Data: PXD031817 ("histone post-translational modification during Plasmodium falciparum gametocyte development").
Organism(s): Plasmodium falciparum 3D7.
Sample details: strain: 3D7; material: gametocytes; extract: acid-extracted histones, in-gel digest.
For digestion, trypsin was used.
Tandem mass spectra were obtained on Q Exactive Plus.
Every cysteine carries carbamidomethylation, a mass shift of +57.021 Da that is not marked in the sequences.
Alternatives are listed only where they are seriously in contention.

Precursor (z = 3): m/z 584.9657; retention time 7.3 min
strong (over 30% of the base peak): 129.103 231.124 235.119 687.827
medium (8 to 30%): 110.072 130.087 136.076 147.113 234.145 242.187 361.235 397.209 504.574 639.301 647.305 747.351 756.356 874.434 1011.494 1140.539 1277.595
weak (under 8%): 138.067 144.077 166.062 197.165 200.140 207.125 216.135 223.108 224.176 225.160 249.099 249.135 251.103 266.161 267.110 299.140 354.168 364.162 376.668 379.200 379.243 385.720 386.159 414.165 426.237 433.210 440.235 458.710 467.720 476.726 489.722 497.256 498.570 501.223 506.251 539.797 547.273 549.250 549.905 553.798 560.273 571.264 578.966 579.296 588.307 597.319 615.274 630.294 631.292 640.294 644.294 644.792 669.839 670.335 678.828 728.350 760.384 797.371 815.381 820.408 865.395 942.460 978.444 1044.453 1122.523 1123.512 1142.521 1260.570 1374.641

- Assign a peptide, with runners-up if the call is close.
  IKHPHEHNLSYYSK 99%

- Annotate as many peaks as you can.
  110.072 → immonium H
129.103 → y1-H2O
130.087 → y1-NH3
136.076 → immonium Y
147.113 → y1
207.125 → HP-CO internal
216.135 → y2-H2O
223.108 → SY-CO internal
224.176 → b2-H2O
225.160 → b2-NH3
234.145 → y2
235.119 → HP internal
242.187 → b2
249.099 → HE-H2O internal
251.103 → SY internal
266.161 → KH internal
267.110 → HE internal
361.235 → b3-H2O
364.162 → PHE internal
379.200 → y3-H2O
379.243 → b3
397.209 → y3
414.165 → SYY internal
440.235 → b7++
497.256 → b8++
501.223 → HPHE internal
504.574 → y12+++
506.251 → y8++
547.273 → y13+++
553.798 → b9++
560.273 → y4
578.966 → prec-H2O+++
579.296 → prec-NH3+++
588.307 → b10-H2O++
597.319 → b10++
630.294 → y10-H2O++
639.301 → y10++
647.305 → y5
669.839 → b11-H2O++
670.335 → b11-NH3++
678.828 → y11-H2O++
687.827 → y11++
728.350 → PHEHNL internal
747.351 → y12-H2O++
756.356 → y12++
760.384 → y6
820.408 → y13++
874.434 → y7
1011.494 → y8
1122.523 → y9-H2O
1123.512 → y9-NH3
1140.539 → y9
1260.570 → y10-NH3
1277.595 → y10
1374.641 → y11